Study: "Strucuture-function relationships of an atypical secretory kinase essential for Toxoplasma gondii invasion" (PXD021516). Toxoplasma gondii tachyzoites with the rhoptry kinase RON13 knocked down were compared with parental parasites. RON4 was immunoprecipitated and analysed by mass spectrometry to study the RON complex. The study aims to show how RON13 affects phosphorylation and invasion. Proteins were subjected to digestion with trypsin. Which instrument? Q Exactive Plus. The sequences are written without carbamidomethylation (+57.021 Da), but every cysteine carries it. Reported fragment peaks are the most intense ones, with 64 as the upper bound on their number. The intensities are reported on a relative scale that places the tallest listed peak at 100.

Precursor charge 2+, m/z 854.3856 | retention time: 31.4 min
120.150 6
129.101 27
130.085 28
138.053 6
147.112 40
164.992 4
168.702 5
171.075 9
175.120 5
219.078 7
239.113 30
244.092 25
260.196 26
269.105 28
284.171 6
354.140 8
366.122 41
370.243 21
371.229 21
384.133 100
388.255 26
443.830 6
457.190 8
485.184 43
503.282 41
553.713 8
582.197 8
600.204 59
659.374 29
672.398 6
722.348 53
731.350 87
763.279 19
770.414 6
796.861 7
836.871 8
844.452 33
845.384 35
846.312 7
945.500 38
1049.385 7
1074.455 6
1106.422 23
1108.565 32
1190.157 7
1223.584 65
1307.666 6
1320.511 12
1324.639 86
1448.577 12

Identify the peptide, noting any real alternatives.
DMHTDYTGQGVDQLK [99%]

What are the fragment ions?
b3 (384.133), y13++ (731.350), y12 (1324.639), y11 (1223.584), b5 (600.204), y13-H2O++ (722.348), b4 (485.184), b3-H2O (366.122), y4 (503.282), y1 (147.112), y9 (945.500), parent-H2O++ (845.384), y8 (844.452), y10 (1108.565), int(HT) (239.113), y6 (659.374), y1-NH3 (130.085), int(MH) (269.105), y1-H2O (129.101), y2 (260.196), y3 (388.255), int(DQ) (244.092), b10 (1106.422), y3-H2O (370.243), y3-NH3 (371.229), b6 (763.279), b12 (1320.511), b13 (1448.577), b10++ (553.713), int(HTD) (354.140), b5-H2O (582.197), b7-H2O (846.312), a2 (219.078), y14++ (796.861), b9 (1049.385), y7-NH3 (770.414)

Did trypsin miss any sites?
Missed sites: 0.